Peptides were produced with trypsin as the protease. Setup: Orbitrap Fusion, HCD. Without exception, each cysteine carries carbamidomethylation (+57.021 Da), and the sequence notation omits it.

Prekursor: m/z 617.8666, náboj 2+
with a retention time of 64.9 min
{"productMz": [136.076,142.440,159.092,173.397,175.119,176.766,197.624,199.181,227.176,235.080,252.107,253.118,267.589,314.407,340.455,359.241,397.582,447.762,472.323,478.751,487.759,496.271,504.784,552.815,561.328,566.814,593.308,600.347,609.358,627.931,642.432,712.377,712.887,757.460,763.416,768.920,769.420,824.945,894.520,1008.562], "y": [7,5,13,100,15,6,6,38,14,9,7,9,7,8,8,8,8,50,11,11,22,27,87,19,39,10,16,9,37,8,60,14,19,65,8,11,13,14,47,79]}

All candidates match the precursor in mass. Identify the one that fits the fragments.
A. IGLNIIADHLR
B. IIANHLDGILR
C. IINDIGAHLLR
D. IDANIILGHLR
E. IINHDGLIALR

IINHDGLIALR, choice E. Compare the matched b and y ions: 2 for A, 5 for B, 7 for C, 2 for D and 13 for E.

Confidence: 0.99
Fragment matches: 175.119: y1 | 199.181: a2 | 227.176: b2 | 359.241: y3 | 447.762: y8++ | 472.323: y4 | 496.271: y9-NH3++ | 504.784: y9++ | 552.815: y10-NH3++ | 561.328: y10++ | 593.308: b5 | 609.358: precursor-NH3++ | 642.432: y6 | 757.460: y7 | 763.416: b7 | 894.520: y8 | 1008.562: y9